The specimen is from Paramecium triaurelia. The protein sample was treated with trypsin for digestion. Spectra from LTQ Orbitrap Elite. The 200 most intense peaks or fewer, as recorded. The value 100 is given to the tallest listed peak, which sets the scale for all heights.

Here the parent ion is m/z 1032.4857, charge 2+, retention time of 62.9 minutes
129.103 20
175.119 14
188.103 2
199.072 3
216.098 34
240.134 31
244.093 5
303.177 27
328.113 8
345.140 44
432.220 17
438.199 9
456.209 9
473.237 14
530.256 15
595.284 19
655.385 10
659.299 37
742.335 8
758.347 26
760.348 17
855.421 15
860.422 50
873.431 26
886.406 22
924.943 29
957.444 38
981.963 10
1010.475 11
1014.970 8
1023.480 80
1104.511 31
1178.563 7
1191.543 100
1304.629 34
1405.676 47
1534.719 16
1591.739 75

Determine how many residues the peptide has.
A total of 17 residues.

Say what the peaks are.
y9 at 1191.543 | precursor-18^2 at 1023.480 | y13 at 1591.739 | y14^2 at 860.422 | y11 at 1405.676 | b3 at 345.140 | y7 at 957.444 | b6 at 659.299 | y10 at 1304.629 | b2 at 216.098 | y8 at 1104.511 | y15^2 at 924.943 | y2 at 303.177 | b8 at 873.431 | y5 at 758.347 | y6 at 886.406 | y4 at 595.284 | y3 at 432.220 | b7 at 760.348 | y12 at 1534.719 | b8-18 at 855.421 | b5 at 530.256 | b4 at 473.237 | y1 at 175.119 | y16^2 at 981.963 | b4-17 at 456.209 | b7-18 at 742.335 | b3-17 at 328.113 | b11 at 1178.563 | NE internal at 244.093 | b2-17 at 199.072 | a2 at 188.103

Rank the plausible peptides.
1. TNEKGETISFAQYYEQR: high

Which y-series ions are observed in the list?
y1, y2, y3, y4, y5, y6, y7, y8, y9, y10, y11, y12, y13, y14, y15 and y16.

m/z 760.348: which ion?
The peak at m/z 760.348 is the ion b7, which here means the first 7 residues (TNEKGET), charge 1+.

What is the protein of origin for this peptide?
Uncharacterized protein (POCTA_138.1.T0710179, A0A8S1VPL6, Paramecium octaurelia), residues 225 to 241; it is shared, with other genes numbering 1.